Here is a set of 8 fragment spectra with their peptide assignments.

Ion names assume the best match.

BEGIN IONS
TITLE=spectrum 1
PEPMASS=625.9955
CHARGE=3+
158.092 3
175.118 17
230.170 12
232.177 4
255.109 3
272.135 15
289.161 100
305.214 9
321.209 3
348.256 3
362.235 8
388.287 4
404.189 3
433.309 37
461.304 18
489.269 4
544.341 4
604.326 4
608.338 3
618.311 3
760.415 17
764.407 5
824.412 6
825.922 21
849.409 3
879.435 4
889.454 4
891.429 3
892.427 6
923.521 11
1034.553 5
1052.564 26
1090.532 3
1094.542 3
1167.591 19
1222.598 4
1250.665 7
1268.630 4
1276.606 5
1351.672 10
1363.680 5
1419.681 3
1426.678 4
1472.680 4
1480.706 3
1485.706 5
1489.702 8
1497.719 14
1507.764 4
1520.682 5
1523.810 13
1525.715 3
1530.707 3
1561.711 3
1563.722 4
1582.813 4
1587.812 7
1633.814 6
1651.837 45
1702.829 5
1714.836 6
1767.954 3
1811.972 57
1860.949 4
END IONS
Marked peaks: 175.12 y1, 289.16 y2, 404.19 y3, 923.52 y5, 1052.56 y6, 1167.59 y7, 1268.63 y8, 362.24 b1, 461.30 b2, 608.34 b3, 824.41 b5, 1587.81 b9, 158.09 y1-NH3, 272.14 y2-NH3, 1034.55 y6-H2O, 1351.67 y9-CH4SO, 1497.72 y10-NH3, 544.34 b3-CH4SO, 760.42 b5-CH4SO, 889.45 b6-CH4SO, 1523.81 b9-CH4SO, 433.31 a2, 764.41 internal DESK(+304.21), 305.21 intact tag
Potential peptides:
1) (+304.21)-GVM(+15.99)TDESK(+304.21)DNR (confidence 99%)
Bonds covered: 9 of 10

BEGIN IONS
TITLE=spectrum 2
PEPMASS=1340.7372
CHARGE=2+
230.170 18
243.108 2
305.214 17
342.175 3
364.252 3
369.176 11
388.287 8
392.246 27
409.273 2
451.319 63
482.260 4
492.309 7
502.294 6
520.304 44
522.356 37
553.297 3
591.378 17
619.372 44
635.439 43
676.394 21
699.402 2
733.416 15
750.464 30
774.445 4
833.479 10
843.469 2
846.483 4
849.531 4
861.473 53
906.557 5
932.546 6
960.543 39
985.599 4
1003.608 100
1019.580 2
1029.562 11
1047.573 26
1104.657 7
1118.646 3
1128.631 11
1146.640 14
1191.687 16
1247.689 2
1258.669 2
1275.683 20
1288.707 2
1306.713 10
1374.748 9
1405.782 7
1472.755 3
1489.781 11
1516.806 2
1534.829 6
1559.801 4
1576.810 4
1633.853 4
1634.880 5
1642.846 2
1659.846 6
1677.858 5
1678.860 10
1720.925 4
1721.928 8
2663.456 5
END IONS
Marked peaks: 451.32 y1, 522.36 y2, 635.44 y3, 750.46 y4, 849.53 y5, 906.56 y6, 1003.61 y7, 1104.66 y8, 1191.69 y9, 1306.71 y10, 1405.78 y11, 1534.83 y12, 1720.93 y14, 392.25 b1, 520.30 b2, 619.37 b3, 676.39 b4, 733.42 b5, 861.47 b6, 960.54 b7, 1047.57 b8, 1146.64 b9, 1275.68 b10, 1374.75 b11, 1489.78 b12, 1576.81 b13, 1677.86 b14, 985.60 y7-H2O, 1288.71 y10-H2O, 1516.81 y12-H2O, 502.29 b2-H2O, 843.47 b6-H2O, 1029.56 b8-H2O, 1128.63 b9-H2O, 1472.76 b12-NH3, 1659.85 b14-H2O, 364.25 a1, 492.31 a2, 591.38 a3, 833.48 a6, 932.55 a7, 1019.58 a8, 1118.65 a9, 1247.69 a10, 243.11 internal GGQ, 342.18 internal QVGG, 369.18 internal PGVD, 482.26 internal PGVDL, 553.30 internal PGVDLA, 305.21 intact tag
Potential peptides:
1) (+304.21)-SQVGGQVSVEVDSTPGVDLAK(+304.21) (confidence 99%)
Bonds covered: 20 of 20

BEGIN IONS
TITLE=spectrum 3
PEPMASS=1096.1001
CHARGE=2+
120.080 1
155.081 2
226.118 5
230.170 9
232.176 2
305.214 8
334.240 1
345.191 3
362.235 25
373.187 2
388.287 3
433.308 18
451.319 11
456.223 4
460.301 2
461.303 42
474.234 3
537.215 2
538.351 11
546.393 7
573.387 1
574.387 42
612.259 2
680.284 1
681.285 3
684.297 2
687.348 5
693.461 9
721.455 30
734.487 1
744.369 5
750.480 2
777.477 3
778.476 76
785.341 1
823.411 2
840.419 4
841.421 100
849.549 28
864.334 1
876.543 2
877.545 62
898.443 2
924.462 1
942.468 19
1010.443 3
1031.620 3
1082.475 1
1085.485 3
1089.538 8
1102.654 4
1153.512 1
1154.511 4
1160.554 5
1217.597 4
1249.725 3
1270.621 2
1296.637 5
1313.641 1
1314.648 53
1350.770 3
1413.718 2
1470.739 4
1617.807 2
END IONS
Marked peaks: 451.32 y1, 538.35 y2, 687.35 y3, 744.37 y4, 841.42 y5, 942.47 y6, 1089.54 y7, 1217.60 y9, 1314.65 y10, 1413.72 y11, 1470.74 y12, 1617.81 y13, 362.24 b1, 461.30 b2, 574.39 b3, 721.46 b4, 778.48 b5, 877.55 b6, 1031.62 b8, 1102.65 b9, 1249.73 b10, 1350.77 b11, 823.41 y5-H2O, 924.46 y6-H2O, 1296.64 y10-H2O, 334.24 a1, 433.31 a2, 546.39 a3, 693.46 a4, 750.48 a5, 849.55 a6, 155.08 internal PG, 226.12 internal PGA, 373.19 internal PGAF, 474.23 internal PGAFT, 120.08 imm F, 305.21 intact tag
Potential peptides:
1) [+304.2071]-GVLFGVPGAFTPGC[+45.9877]SK[+304.2071] (confidence 90%)

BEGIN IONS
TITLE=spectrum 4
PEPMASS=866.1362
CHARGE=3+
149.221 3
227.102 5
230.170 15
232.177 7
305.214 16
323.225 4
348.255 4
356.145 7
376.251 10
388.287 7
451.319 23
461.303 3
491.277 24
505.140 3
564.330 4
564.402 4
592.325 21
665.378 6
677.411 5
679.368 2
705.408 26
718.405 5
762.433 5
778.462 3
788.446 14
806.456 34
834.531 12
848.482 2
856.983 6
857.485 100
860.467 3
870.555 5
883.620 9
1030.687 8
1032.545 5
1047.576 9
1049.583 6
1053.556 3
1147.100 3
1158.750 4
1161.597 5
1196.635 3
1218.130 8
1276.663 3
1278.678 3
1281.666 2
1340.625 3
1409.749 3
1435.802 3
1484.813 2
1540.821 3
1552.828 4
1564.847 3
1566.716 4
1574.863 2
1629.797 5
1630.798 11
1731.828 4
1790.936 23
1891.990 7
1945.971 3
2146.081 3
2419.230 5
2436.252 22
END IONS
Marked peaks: 451.32 y1, 883.62 y2, 1030.69 y3, 1158.75 y4, 1435.80 y6, 718.41 y6^2+, 1564.85 y7, 1790.94 y9, 1891.99 y10, 1053.56 y12^2+, 376.25 b1, 491.28 b2, 592.33 b3, 705.41 b4, 806.46 b5, 1032.55 b7, 1161.60 b8, 1566.72 b11, 2146.08 b13, 788.45 b5-H2O, 348.26 a1, 564.33 a3, 677.41 a4, 778.46 a5, 860.47 p-NH3^3+, 227.10 internal PE, 356.15 internal PEE, 505.14 internal PEEC[+45.9877], 305.21 intact tag
Potential peptides:
1) [+304.2071]-ADTLTPEEC[+45.9877]QQFK[+304.2071]K[+304.2071] (confidence 90%)

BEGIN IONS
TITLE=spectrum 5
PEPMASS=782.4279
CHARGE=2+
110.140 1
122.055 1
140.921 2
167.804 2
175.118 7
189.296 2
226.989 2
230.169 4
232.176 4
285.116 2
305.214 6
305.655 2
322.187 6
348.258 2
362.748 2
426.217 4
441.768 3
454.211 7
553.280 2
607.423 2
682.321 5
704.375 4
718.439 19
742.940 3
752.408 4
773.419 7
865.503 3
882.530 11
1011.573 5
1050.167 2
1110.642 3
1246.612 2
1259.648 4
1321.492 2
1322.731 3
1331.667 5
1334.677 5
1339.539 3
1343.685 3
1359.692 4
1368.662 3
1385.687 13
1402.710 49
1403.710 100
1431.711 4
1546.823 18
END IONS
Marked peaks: 175.12 y1, 607.42 y2, 882.53 y5, 441.77 y5^2+, 1011.57 y6, 1110.64 y7, 454.21 b1, 553.28 b2, 682.32 b3, 865.50 y5-NH3, 426.22 a1, 773.42 p-H2O^2+, 305.21 intact tag
Potential peptides:
1) [+304.2071]-C[+45.9877]VETSSK[+304.2071]R (confidence 90%)

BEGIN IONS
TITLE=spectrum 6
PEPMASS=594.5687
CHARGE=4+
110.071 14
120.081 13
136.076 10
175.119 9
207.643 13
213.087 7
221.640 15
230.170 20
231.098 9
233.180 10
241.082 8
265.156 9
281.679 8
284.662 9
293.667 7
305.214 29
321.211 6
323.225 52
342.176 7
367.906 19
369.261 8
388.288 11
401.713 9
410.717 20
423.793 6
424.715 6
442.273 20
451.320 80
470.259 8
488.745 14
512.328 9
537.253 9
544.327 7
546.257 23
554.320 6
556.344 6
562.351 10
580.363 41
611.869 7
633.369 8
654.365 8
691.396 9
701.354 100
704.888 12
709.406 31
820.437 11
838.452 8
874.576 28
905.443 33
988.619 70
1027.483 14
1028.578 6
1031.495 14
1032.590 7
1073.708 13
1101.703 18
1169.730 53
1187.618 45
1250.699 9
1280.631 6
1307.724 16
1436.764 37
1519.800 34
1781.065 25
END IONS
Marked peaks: 451.32 y1, 580.36 y2, 709.41 y3, 838.45 y4, 369.26 b1^2+, 874.58 b2, 988.62 b3, 1101.70 b4, 367.91 b4^3+, 1250.70 b5, 1307.72 b6, 654.37 b6^2+, 1436.76 b7, 562.35 y2-H2O, 281.68 y2-H2O^2+, 691.40 y3-H2O, 820.44 y4-H2O, 1519.80 b8-H2O, 1073.71 a4, 213.09 internal ET-H2O, 231.10 internal ET, 110.07 imm H, 305.21 intact tag
Potential peptides:
1) [+304.2071]-K[+304.2071]HNLC[+45.9877]GETEEEK[+304.2071] (confidence 90%)

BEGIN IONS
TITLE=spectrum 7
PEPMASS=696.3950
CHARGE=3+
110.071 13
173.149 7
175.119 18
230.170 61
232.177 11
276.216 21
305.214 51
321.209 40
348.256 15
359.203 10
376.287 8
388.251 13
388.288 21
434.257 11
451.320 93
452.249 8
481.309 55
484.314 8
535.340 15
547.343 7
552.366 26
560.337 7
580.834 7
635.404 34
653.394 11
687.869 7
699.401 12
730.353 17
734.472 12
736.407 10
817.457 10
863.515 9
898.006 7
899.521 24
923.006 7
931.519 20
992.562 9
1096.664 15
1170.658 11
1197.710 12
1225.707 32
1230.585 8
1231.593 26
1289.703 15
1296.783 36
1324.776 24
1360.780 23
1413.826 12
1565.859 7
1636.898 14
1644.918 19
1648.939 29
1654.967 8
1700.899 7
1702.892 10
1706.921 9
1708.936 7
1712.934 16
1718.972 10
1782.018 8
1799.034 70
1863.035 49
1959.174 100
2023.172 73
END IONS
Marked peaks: 451.32 y1, 552.37 y2, 699.40 y3, 452.25 b1, 580.83 b4^2+, 1289.70 b5, 535.34 y2-NH3, 635.40 y3-CH4SO, 734.47 y4-CH4SO, 863.52 y5-CH4SO, 992.56 y6-CH4SO, 1096.66 b4-CH4SO, 1225.71 b5-CH4SO, 1324.78 b6-CH4SO, 305.21 intact tag
Potential peptides:
1) (+304.21)-M(+15.99)FK(+304.21)EEVM(+15.99)TK(+304.21) (confidence 90%)
Bonds covered: 6 of 8

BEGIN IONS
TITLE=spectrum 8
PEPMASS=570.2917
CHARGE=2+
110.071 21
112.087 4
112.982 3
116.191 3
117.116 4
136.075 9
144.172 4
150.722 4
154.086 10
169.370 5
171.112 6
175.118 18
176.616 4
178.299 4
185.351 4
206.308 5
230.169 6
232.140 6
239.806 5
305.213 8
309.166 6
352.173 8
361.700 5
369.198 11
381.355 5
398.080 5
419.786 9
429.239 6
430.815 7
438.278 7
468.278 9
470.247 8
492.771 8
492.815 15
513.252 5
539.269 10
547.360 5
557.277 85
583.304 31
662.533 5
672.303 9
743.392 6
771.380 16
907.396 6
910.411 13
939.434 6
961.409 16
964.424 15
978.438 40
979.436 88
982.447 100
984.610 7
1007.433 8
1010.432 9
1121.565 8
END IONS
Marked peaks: 175.12 y1, 232.14 y2, 369.20 y3, 470.25 y4, 557.28 y5, 672.30 y6, 468.28 b1, 583.30 b2, 771.38 b4, 352.17 y3-NH3, 539.27 y5-H2O, 743.39 a4, 110.07 imm H, 112.09 imm R-NH3, 136.08 imm Y, 305.21 intact tag
Potential peptides:
1) (+304.21)-YDSTHGR (confidence 99%)
Bonds covered: 6 of 6

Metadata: Organism(s): Mus musculus. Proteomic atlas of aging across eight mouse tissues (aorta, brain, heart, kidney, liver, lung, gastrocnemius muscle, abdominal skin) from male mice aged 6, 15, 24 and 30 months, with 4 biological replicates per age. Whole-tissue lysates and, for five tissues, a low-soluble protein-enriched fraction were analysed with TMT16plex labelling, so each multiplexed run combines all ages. Proteolysis: trypsin. Analysis was carried out on Orbitrap Fusion Lumos.